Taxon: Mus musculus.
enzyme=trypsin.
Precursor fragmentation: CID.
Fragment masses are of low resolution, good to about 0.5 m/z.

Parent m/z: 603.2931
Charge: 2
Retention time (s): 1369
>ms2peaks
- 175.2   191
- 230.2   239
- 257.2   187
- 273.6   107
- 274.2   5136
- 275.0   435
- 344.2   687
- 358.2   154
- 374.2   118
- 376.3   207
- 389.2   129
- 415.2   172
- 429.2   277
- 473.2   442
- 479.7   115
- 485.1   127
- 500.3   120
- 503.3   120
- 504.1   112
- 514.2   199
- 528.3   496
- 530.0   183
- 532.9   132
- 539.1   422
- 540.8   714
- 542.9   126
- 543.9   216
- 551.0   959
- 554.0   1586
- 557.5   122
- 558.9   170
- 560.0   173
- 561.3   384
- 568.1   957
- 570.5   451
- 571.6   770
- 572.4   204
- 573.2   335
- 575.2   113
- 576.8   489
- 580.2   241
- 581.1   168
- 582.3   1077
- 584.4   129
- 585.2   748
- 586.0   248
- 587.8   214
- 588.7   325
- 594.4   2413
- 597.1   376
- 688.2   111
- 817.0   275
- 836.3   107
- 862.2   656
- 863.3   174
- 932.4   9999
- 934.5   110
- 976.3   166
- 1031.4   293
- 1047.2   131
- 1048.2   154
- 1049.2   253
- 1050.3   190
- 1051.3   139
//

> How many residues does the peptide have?
Number of residues: 8.

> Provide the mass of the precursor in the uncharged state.
The neutral mass is 1204.572 Da, from (m/z − 1.00728) × 2.

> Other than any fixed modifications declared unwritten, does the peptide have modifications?
Yes, the following: a TMT 6/10/11-plex tag on the N-terminus and carbamidomethylation on C4.

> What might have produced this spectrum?
[TMT6plex]-NPSC[Carbamidomethyl]EDVR
Match confidence: probable

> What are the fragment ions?
- b6, 932.4
- y2, 274.2
- prec-H2O^2+, 594.4
- b1, 344.2
- y7, 862.2
- b3, 528.3
- b7, 1031.4
- y7 M+1, 863.3